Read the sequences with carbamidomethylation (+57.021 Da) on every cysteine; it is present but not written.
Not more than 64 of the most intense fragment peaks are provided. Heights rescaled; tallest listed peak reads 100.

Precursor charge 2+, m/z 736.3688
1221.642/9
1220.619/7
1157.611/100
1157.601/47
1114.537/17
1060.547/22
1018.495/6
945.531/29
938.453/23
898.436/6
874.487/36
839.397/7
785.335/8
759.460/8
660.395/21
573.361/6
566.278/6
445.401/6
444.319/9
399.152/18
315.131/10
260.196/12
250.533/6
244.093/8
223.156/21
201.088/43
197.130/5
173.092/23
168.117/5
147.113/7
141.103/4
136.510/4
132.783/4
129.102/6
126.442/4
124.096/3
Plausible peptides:
* AENPDADVSEAILK	near certain, 99%
PTMs: none; Formula: C62H102N16O25; Error: +1.9 ppm; Matched intensity: 55%; Cleavages seen: 11 of 13; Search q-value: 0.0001; From protein: Uncharacterized protein LOC113505135 (LOC113505135, A0A7E5WSA1); Position in protein: 368-381; Organism: Trichoplusia ni; Neutral mass: 1470.723 Da
Labelled peaks: {"y1-H2O": 129.10, "y1": 147.11, "a2": 173.09, "b2": 201.09, "internal EN": 244.09, "y2": 260.20, "b3": 315.13, "internal PDAD": 399.15, "y4": 444.32, "y5": 573.36, "y6": 660.40, "y7": 759.46, "y8": 874.49, "y9": 945.53, "y10": 1060.55, "y11": 1157.60}

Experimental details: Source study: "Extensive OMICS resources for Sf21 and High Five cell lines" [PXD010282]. Species in the dataset: Spodoptera frugiperda and Trichoplusia ni. Conditions of this sample: strain: High Five; material: cells; extract: tryptic peptides, high pH reversed-phase prefractionated; method: MaxQuant Andromeda peak list, HCD FTMS. enzyme=trypsin. Fragment peaks have been charge-reduced to 1+ wherever their charge could be determined.